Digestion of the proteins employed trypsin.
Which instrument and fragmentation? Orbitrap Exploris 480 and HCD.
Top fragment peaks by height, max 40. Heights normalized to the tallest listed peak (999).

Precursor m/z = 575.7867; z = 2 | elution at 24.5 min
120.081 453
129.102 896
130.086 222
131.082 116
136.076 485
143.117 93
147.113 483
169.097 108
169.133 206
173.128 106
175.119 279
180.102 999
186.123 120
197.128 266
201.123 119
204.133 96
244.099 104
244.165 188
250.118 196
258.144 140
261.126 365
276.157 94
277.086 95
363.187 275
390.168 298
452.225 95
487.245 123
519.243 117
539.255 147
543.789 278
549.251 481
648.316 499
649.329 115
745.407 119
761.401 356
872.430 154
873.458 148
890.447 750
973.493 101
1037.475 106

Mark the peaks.
y1-18 (129.102), y8 (890.447), y6 (648.316), y1 (147.113), y5 (549.251), b2 (261.126), y7 (761.401), b3 (390.168), precursor-64^2 (543.789), y3 (363.187), b2-64 (197.128), y1-17 (130.086), y8-18 (872.430), y2-18 (258.144), y9-64^2 (487.245), y9^2 (519.243), y9 (1037.475), internal-M[Oxidation]E (277.086), y2 (276.157)

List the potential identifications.
  LM[Oxidation]ELVGESEK (99%)

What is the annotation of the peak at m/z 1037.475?
m/z 1037.475 is labelled y9, which refers to the last 9 residues (MELVGESEK), charge 1+.

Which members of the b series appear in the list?
b2 and b3.